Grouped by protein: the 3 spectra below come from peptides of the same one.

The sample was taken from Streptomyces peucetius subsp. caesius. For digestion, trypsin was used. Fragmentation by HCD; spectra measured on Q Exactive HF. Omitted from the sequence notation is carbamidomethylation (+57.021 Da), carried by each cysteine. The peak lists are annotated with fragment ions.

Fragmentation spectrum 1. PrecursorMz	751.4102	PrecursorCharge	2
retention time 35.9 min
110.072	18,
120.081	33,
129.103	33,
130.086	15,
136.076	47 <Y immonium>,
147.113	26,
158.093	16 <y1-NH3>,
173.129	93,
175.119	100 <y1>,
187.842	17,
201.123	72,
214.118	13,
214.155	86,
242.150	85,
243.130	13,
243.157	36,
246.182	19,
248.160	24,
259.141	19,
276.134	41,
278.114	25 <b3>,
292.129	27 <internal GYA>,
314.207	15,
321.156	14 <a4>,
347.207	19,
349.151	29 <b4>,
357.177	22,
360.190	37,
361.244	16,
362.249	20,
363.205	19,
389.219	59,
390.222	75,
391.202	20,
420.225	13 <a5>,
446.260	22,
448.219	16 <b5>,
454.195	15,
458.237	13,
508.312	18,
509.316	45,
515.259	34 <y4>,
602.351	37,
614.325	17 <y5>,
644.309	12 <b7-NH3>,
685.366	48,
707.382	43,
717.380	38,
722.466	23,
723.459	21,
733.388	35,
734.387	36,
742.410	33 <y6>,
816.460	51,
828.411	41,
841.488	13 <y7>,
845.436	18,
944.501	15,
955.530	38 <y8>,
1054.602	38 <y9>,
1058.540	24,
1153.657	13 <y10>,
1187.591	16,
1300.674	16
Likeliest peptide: GGYAVVNVKVPNER (near certain)

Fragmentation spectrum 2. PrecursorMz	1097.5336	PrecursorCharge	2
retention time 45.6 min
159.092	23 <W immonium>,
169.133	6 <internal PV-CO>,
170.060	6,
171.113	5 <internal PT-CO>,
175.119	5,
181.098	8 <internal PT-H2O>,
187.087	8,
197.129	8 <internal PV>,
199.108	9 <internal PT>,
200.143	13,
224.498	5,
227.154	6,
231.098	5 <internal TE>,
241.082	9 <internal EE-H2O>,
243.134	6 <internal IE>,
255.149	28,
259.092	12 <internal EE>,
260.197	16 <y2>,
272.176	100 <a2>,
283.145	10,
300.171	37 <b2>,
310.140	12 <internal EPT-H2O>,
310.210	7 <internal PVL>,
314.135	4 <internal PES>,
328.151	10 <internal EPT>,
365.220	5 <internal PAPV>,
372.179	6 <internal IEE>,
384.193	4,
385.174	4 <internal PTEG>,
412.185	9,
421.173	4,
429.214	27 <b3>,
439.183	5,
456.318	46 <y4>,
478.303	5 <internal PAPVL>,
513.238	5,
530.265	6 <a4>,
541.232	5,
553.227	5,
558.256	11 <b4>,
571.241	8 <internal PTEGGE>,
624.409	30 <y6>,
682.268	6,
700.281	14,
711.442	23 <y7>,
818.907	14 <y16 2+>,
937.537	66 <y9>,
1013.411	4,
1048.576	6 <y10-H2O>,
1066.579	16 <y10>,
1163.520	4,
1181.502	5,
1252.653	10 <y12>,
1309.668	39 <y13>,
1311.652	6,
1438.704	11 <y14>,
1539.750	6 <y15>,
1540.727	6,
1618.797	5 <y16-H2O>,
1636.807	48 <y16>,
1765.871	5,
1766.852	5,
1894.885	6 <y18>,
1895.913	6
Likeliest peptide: WIEEPTEGGEEPESPAPVLK (near certain)

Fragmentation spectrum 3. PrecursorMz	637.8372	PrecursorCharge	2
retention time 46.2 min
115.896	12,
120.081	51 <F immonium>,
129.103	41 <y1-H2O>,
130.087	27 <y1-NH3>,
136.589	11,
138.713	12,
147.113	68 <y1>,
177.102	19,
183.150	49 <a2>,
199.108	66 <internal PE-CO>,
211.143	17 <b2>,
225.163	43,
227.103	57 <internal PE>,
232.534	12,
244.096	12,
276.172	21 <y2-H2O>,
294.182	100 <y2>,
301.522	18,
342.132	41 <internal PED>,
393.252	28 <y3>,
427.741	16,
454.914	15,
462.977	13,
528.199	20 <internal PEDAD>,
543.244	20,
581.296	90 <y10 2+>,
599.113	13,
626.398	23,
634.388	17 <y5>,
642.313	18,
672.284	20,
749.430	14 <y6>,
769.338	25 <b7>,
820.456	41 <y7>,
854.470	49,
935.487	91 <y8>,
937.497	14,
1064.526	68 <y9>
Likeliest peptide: LPEDADQLVFK (near certain)

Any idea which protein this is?
YcnI family protein (OGH68_18250, A0ABY6I8G4).

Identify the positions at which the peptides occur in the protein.
GGYAVVNVKVPNER (39-52), LPEDADQLVFK (132-142), WIEEPTEGGEEPESPAPVLK (155-174).

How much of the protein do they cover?
Covered residues: 45/247 (18%).